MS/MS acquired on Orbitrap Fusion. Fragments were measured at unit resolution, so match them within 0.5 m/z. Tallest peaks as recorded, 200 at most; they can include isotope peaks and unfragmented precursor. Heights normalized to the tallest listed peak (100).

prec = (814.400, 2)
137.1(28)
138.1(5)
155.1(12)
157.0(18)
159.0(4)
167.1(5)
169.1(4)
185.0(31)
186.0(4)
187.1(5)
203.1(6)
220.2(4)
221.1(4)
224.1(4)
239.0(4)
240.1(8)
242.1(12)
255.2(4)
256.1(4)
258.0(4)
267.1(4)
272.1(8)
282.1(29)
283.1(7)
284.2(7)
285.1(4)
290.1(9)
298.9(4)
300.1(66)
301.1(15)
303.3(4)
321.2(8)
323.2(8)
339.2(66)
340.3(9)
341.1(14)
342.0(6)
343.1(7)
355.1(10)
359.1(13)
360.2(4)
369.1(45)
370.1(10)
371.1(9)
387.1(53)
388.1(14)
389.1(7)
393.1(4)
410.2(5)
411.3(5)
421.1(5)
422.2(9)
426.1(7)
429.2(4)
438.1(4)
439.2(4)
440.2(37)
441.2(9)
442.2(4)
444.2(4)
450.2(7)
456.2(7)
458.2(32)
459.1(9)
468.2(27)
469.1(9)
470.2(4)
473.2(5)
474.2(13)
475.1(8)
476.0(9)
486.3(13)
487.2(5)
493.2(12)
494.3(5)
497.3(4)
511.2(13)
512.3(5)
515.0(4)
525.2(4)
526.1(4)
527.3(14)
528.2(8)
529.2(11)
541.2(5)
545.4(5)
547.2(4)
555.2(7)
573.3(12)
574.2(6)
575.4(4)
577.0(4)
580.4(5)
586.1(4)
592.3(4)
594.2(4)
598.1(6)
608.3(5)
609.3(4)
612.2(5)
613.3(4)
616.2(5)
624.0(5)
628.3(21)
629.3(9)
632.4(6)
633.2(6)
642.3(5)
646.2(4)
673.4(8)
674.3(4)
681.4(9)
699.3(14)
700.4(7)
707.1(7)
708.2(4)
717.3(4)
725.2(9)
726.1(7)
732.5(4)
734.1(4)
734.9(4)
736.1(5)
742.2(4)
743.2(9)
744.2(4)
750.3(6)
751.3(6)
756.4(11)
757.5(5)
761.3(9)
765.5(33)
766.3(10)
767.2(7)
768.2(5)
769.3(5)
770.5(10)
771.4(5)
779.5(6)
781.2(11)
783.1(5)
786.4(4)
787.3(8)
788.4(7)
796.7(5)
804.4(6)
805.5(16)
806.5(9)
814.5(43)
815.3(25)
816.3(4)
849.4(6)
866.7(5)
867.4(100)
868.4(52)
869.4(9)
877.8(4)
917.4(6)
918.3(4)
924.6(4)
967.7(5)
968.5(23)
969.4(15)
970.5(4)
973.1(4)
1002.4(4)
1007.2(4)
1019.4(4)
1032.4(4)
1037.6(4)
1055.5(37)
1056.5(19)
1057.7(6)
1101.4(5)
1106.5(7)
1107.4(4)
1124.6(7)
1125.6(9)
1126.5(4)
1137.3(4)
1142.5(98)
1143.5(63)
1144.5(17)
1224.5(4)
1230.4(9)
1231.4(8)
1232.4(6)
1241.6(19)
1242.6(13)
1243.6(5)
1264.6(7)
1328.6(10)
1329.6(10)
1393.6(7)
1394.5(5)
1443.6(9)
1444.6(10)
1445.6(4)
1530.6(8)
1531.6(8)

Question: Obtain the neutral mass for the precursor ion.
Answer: Taking the proton mass 1.00728 off the m/z and then multiplying by 2 gives 1626.785 Da.

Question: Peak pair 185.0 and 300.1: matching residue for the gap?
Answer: The spacing comes out at 115.1. That corresponds to aspartate (D), residue mass 115.0.

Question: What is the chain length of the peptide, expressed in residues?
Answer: 17 amino acid residues.

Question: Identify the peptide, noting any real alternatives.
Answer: PSDSVSSTPAATSTPSK[Label:13C(6)15N(2)] 0.99

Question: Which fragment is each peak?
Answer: y1-H2O at 137.1; y1 at 155.1; a2 at 157.0; b2-H2O at 167.1; b2 at 185.0; y2-H2O at 224.1; y2 at 242.1; a3 at 272.1; b3-H2O at 282.1; b3 at 300.1; y3-H2O at 321.2; y3 at 339.2; a4 at 359.1; b4-H2O at 369.1; b4-H2O iso1 at 370.1; b4 at 387.1; b4 iso1 at 388.1; y4-H2O at 422.2; y4 at 440.2; y4 iso1 at 441.2; a5 at 458.2; b5-H2O at 468.2; b5-H2O iso1 at 469.1; b5 at 486.3; b5 iso1 at 487.2; y5 at 527.3; b6-H2O at 555.2; b6 at 573.3; y6 at 628.3; y6 iso1 at 629.3; b7-H2O at 642.3; y7-H2O at 681.4; y7 at 699.3; y7 iso1 at 700.4; b8-H2O at 743.2; b8-H2O iso1 at 744.2; b8 at 761.3; y8 at 770.5; y8 iso1 at 771.4; prec-H2O^2 at 805.5; y9-H2O at 849.4; y9 at 867.4; y9 iso1 at 868.4; y10 at 968.5; y10 iso1 at 969.4; y11-H2O at 1037.6; y11 at 1055.5; y11 iso1 at 1056.5; b12 at 1101.4; y12-H2O at 1124.6; y12 at 1142.5; y12 iso1 at 1143.5; y13 at 1241.6; y13 iso1 at 1242.6; y14 at 1328.6; y14 iso1 at 1329.6; y15 at 1443.6; y15 iso1 at 1444.6; y16 at 1530.6; y16 iso1 at 1531.6

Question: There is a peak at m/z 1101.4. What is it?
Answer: m/z 1101.4 is assigned as b12, that is, the first 12 residues (PSDSVSSTPAAT), charge 1+.

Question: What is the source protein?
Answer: Cip1-interacting zinc finger protein (CIZ1, Q9ULV3), residues 572 to 588.

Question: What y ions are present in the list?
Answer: y1, y2, y3, y4, y5, y6, y7, y8, y9, y10, y11, y12, y13, y14, y15 and y16.

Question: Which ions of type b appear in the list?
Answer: b2, b3, b4, b5, b6, b8 and b12.